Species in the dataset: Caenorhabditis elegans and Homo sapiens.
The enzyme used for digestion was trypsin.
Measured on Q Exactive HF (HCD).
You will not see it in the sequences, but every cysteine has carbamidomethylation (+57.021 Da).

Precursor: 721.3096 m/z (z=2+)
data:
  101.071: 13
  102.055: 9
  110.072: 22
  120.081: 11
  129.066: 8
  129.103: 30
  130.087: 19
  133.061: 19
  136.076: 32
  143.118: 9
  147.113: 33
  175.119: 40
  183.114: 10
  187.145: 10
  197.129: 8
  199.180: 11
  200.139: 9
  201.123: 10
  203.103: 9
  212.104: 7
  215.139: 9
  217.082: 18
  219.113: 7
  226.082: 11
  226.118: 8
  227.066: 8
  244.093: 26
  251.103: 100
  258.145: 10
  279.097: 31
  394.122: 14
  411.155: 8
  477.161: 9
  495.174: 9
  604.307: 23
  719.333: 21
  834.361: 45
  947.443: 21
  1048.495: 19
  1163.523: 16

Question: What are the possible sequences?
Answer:
1) DYDTLDDSNIDR | very high

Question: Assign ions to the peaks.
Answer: 251.103 = a2, 834.361 = y7, 175.119 = y1, 136.076 = imm Y, 279.097 = b2, 604.307 = y5, 719.333 = y6, 947.443 = y8, 1048.495 = y9, 217.082 = int DT, 1163.523 = y10, 394.122 = b3, 187.145 = int TL-CO, 215.139 = int TL, 477.161 = b4-H2O, 495.174 = b4, 197.129 = int TL-H2O

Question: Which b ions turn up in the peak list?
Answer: b2, b3 and b4.